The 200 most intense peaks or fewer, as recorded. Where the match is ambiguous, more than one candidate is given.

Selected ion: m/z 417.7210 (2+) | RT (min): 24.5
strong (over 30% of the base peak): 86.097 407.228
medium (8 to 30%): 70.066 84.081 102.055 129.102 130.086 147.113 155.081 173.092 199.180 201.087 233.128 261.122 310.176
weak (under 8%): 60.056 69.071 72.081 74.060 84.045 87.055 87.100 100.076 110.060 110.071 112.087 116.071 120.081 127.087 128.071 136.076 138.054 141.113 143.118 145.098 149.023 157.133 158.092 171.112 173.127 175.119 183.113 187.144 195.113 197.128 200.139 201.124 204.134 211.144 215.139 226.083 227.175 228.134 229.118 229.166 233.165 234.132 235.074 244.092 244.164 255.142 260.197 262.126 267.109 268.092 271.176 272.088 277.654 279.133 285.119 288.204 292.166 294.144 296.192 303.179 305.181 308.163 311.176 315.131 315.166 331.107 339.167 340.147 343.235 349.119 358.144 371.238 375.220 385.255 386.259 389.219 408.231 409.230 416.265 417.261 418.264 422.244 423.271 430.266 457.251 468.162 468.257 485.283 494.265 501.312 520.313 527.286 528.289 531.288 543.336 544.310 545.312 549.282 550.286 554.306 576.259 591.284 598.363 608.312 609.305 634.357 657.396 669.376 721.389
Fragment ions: 147.113 [y1], 310.176 [y2], 407.228 [y3], 520.313 [y4], 634.357 [y5], 201.087 [b2], 315.131 [b3], 129.102 [y1-H2O], 130.086 [y1-NH3], 292.166 [y2-H2O], 389.219 [y3-H2O], 173.092 [a2], 200.139 [NI-CO internal], 211.144 [IP internal], 226.083 [EN-H2O internal], 228.134 [NI internal], 233.128 [PY-CO internal], 244.092 [EN internal], 261.122 [PY internal], 70.066 [immonium P], 84.045 [immonium E-H2O], 84.081 [immonium K-NH3], 86.097 [immonium L/I], 87.055 [immonium N], 102.055 [immonium E], 136.076 [immonium Y], 87.100 [immonium L/I M+1], 234.132 [PY-CO internal M+1], 262.126 [PY internal M+1], 311.176 [y2 M+1], 408.231 [y3 M+1], 409.230 [y3 M+2]
Sequences that fit: {"AENIPYK": "high, 99%"}
Molecular formula: C38H59N9O12
Precursor mass error: -1.0 ppm
Explained intensity: 65%
Bond coverage: 5 of 6
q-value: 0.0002
From protein: Dihydrolipoyl dehydrogenase (G4VCN8)
Protein positions: 398-404
Precursor neutral mass: 833.427 Da
Residues whose order the peaks leave open: A1-E2

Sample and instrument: Taxon: Schistosoma mansoni. Digested with trypsin.